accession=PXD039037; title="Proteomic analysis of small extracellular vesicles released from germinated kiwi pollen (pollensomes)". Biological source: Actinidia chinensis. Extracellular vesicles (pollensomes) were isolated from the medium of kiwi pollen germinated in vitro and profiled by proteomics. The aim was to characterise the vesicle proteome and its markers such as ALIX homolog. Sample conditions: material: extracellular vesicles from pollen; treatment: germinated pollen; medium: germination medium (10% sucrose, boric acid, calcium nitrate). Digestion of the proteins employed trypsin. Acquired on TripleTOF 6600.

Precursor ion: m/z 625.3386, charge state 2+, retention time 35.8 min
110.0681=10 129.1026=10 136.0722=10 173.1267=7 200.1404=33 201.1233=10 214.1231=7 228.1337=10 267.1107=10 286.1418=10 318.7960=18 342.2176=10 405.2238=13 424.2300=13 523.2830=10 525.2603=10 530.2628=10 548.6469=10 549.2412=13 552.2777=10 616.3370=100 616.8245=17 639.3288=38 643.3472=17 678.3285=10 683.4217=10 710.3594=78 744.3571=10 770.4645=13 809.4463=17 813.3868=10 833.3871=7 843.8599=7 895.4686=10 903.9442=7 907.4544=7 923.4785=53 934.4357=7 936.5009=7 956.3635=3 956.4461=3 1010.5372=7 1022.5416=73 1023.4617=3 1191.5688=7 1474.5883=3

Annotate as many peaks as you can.
mz,ion
405.22,y3
639.33,y5
710.36,y6
809.45,y7
923.48,y8
1022.54,y9
228.13,b2
523.28,b5-17
200.14,a2
616.34,precursor-18(2+)
616.82,precursor-17(2+)

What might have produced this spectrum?
QVVNVASFMVR, secure

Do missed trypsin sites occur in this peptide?
The peptide contains none.

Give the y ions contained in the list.
y3, y5, y6, y7, y8 and y9.

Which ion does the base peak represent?
The peak at m/z 616.3370 belongs to precursor-18(2+), i.e. the whole peptide after loss of water.

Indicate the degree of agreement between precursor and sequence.
m/z calculated: 625.3397. Resulting error: -1.8 ppm.